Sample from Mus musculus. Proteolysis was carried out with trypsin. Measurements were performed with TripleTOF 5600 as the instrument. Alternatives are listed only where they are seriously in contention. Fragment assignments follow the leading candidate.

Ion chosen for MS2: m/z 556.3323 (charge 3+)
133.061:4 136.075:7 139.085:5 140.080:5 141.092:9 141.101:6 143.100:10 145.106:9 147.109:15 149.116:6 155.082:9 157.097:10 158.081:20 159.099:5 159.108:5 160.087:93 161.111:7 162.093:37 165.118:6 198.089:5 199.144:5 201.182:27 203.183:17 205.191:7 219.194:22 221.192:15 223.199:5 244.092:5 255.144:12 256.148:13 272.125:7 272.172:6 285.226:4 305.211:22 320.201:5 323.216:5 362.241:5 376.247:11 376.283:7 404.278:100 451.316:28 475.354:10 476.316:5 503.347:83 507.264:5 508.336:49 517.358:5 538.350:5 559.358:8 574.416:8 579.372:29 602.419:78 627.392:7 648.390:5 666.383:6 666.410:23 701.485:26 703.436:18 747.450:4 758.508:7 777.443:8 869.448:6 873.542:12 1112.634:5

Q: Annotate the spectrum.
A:
- y1, 451.316
- y2, 508.336
- y3, 579.372
- y4, 666.410
- b1, 404.278
- b2, 503.347
- b3, 602.419
- b4, 701.485
- b5, 758.508
- b6, 873.542
- y4-H2O, 648.390
- y5-NH3, 777.443
- a1, 376.283
- a2, 475.354
- a3, 574.416
- internal-VG, 157.097
- internal-VV, 199.144
- internal-DQ, 244.092
- internal-VGD, 272.125
- whole tag, 305.211

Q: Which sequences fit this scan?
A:
#1 (+304.21)-VVVVGDQSAGK(+304.21) (confidence 0.99)

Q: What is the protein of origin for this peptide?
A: Dynamin-like GTPase OPA1, mitochondrial (Opa1, P58281), residues 291 to 301 (not unique: other genes encoding it, 1).

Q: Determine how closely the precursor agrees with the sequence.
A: The theoretical value, m/z 556.3364, yields a relative error of -7.4 ppm.

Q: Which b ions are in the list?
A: b1, b2, b3, b4, b5 and b6.

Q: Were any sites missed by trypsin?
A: No site was missed.